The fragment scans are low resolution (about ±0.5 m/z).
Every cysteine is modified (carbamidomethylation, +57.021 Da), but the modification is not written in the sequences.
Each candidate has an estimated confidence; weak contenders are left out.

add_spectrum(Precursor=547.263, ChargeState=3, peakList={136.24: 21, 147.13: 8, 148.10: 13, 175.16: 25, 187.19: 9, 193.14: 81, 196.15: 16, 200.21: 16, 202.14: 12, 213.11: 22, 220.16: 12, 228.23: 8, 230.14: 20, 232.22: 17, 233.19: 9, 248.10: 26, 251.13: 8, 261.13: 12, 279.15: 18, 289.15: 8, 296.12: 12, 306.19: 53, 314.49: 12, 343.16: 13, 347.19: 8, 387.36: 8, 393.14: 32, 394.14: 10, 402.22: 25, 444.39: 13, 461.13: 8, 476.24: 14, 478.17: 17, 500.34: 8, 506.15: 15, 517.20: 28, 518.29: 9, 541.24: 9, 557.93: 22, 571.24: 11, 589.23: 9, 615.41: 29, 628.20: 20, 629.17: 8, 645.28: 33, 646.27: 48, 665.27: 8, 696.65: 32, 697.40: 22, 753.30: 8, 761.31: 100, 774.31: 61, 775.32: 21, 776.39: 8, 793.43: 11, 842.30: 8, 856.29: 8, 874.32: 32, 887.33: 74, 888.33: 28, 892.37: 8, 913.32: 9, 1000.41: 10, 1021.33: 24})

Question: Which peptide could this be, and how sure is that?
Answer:
* SCYDNIIEKDINR (secure, 99%)

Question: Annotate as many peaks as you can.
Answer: 175.16 (y1), 248.10 (b2), 289.15 (y2), 393.14 (b3-H2O), 394.14 (b3-H2O iso1), 402.22 (y3), 444.39 (y7^2+), 517.20 (y4), 518.29 (y4 iso1), 541.24 (precursor-H2O^3+), 557.93 (y9^2+), 615.41 (y10^2+), 645.28 (y5), 696.65 (y11^2+), 753.30 (b6), 774.31 (y6), 775.32 (y6 iso1), 887.33 (y7), 888.33 (y7 iso1)

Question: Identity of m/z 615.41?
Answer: The peak at m/z 615.41 comes from y10^2+, that is, the last 10 residues (DNIIEKDINR), charge 2+.

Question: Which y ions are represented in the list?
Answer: y1, y2, y3, y4, y5, y6, y7, y9, y10 and y11.

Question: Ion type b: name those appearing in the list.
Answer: b2 and b6.